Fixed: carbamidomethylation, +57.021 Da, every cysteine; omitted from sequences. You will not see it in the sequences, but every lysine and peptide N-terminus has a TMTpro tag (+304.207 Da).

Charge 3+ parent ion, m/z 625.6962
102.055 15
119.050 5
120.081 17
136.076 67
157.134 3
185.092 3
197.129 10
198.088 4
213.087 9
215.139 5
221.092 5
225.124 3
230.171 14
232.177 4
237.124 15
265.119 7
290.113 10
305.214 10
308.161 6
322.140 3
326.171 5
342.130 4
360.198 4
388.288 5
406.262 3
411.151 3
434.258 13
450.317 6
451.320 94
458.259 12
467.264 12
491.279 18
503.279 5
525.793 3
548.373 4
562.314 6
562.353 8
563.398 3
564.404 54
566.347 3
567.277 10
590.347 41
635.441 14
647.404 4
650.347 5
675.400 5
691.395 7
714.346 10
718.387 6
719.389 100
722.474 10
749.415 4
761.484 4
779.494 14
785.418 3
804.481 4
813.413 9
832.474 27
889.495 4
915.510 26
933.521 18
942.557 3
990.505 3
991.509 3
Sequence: EGVEITYGSAIK, probability 0.99
Mass error: +1.1 ppm; Explained intensity: 73%; Bond coverage: 11 of 11; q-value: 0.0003; Precursor neutral mass: 1874.067 Da; Stretches of unproven order: none
Peaks accounted for: {"b4": 719.389, "y1": 451.320, "imm Y": 136.076, "y2": 564.404, "b3": 590.347, "b5": 832.474, "b6-H2O": 915.510, "b2": 491.279, "b6": 933.521, "TY-CO internal": 237.124, "imm E": 102.055, "y5": 779.494, "y3": 635.441, "b1": 434.258, "IT-H2O internal": 197.129, "whole tag": 305.214, "y4": 722.474, "a3": 562.353, "TY internal": 265.119, "a4": 691.395, "IT internal": 215.139, "YG internal": 221.092, "a5": 804.481, "y5-H2O": 761.484, "y6": 942.557, "a1": 406.262, "TYG internal": 322.140}

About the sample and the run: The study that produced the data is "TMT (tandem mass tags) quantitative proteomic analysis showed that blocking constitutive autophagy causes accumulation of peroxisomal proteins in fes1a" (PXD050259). Taxon: Arabidopsis thaliana. Proteins were cut into peptides with trypsin. MS/MS on Q Exactive HF, fragmentation by HCD.